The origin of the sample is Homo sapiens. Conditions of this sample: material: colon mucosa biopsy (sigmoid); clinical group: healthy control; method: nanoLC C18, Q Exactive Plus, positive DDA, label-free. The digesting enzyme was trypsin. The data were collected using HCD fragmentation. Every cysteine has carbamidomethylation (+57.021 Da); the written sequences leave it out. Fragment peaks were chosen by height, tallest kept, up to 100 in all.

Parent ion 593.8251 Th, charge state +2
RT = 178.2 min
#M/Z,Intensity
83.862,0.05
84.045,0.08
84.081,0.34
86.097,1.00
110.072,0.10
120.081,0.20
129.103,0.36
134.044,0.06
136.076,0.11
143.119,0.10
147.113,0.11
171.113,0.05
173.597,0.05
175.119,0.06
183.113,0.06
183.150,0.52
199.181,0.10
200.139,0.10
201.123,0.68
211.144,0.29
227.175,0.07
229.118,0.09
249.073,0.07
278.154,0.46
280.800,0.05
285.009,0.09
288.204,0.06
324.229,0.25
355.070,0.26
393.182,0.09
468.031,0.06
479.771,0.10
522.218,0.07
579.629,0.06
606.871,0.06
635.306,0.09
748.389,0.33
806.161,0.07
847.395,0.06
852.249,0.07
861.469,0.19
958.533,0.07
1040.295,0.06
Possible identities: {"DLPLLIEN[+0.9840]MK": 0.99}
Mods: deamidation on N8
Formula: C53H91N11O17S
Calculated monoisotopic mass: 1185.6315 Da
Precursor mass error: +3.5 ppm
Share of listed intensity explained: 74%
Source protein: Anterior gradient protein 3 (AGR3, Q8TD06)
Residues: 147-156
Assigned peaks: 147.113 y1; 278.154 y2; 393.182 y3; 522.218 y4; 635.306 y5; 748.389 y6; 861.469 y7; 958.533 y8; 479.771 y8 2+; 229.118 b2; 129.103 y1-H2O; 201.123 a2; 183.150 internal LP-CO; 199.181 internal LL-CO; 211.144 internal LP; 227.175 internal LL; 324.229 internal LPL; 84.045 immonium E-H2O; 84.081 immonium K-NH3; 86.097 immonium L/I